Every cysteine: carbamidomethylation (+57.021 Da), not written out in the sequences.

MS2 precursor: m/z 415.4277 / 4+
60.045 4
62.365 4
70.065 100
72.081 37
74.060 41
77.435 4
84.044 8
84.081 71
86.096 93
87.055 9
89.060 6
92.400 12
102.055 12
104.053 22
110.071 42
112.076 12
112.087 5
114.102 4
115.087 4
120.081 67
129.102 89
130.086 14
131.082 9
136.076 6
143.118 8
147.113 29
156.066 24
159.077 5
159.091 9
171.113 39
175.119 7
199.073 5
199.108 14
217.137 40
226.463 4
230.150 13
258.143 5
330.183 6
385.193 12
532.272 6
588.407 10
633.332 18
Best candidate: no peptide assigned
Precursor neutral mass: 1657.682 Da

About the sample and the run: Sample conditions: organism: Helicobacter pylori. The proteins were cleaved with trypsin.